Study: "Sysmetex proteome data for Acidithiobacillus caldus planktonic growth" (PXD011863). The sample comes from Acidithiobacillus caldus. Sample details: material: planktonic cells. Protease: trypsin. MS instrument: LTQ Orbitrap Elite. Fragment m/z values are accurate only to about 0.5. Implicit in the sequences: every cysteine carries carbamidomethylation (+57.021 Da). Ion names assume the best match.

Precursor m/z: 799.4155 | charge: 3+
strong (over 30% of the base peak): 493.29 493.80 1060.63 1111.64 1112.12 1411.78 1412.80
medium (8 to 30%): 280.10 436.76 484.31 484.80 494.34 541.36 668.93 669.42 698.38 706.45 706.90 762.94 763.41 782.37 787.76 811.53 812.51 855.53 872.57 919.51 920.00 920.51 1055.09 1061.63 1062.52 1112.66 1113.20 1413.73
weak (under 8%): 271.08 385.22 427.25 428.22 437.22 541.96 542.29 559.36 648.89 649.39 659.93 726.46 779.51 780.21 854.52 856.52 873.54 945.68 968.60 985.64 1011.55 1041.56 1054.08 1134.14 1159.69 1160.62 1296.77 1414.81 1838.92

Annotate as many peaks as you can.
y(4) 2+ = 280.10, y(7) 2+ = 436.76, y(12) 3+ = 484.80, y(8) 2+ = 493.29, y(4)-H2O or b(15) 3+ = 541.36, y(4) = 559.36, b(12) 2+ = 648.89, y(11)-H2O 2+ = 659.93, y(11) 2+ = 668.93, b(13) 2+ = 706.45, y(12) 2+ = 726.46, b(14) 2+ = 762.94, b(15) 2+ = 811.53, y(7)-H2O = 854.52, y(7)-NH3 = 855.53, y(7)-NH3 isotope = 856.52, y(7) = 872.57, y(7) isotope = 873.54, b(17) 2+ = 919.51, b(9) = 945.68, y(8)-NH3 = 968.60, y(8) = 985.64, b(19) 2+ = 1054.08, b(10) = 1060.63, b(10) isotope = 1061.63, b(20) 2+ = 1111.64, b(11) = 1159.69, b(12) = 1296.77, b(13) = 1411.78, b(13) isotope = 1412.80

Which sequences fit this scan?
1. LAAGYEAIRDVHDLPTDLRDR [0.99]

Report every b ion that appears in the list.
b9, b10, b11, b12, b13, b14, b15, b17, b19 and b20.

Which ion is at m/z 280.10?
The peak at m/z 280.10 belongs to y(4) 2+, i.e. the last 4 residues (LRDR), charge 2+.

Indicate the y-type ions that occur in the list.
y4, y7, y8, y11 and y12.

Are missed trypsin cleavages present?
2 (after R9 and R19).